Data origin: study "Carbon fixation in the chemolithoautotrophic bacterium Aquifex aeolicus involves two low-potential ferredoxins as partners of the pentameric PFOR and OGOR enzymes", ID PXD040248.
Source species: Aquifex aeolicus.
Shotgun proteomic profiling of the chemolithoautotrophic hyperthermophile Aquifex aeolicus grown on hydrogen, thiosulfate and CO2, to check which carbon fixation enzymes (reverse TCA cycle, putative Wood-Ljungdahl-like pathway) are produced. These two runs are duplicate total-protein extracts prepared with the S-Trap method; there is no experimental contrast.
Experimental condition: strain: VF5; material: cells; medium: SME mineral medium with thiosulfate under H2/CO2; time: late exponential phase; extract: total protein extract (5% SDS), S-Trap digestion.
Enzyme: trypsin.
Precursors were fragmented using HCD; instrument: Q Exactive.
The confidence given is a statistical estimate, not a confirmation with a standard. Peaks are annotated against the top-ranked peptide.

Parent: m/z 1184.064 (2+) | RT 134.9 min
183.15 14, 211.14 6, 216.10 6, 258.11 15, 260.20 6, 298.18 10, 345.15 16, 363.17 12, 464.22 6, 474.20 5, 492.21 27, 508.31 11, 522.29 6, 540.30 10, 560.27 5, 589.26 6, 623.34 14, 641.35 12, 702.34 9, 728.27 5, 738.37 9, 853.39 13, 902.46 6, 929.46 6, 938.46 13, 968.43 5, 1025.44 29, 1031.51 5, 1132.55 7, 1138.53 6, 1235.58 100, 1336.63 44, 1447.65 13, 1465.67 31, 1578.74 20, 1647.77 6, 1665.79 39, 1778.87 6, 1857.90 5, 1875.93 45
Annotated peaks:
  260.20 y2
  508.31 y4
  623.34 y5
  738.37 y6
  853.39 y7
  968.43 y8
  1025.44 y9
  1138.53 y10
  1235.58 y11
  1336.63 y12
  1465.67 y13
  1578.74 y14
  1665.79 y15
  1778.87 y16
  1875.93 y17
  938.46 y17++
  363.17 b3
  492.21 b4
  589.26 b5
  702.34 b6
  902.46 b8
  1031.51 b9
  1132.55 b10
  1447.65 y13-H2O
  1647.77 y15-H2O
  1857.90 y17-H2O
  929.46 y17-H2O++
  474.20 b4-H2O
  464.22 a4
  183.15 internal PI-CO
  211.14 internal PI
  216.10 internal SQ
  258.11 internal QE
  298.18 internal PIS
  540.30 internal PISLE
  641.35 internal PISLET
Proposed peptide: FSQEPISLETPIGDDDDTFLK (confidence 99%)
PTMs: none; Formula: C105H159N23O39; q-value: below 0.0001; Source protein: RNA polymerase sigma factor SigA (rpoD, O67464); Location: 463-483; Measured neutral mass: 2366.113 Da; Order not fixed by the main ion series: F1-Q3, T18-F19, L20-K21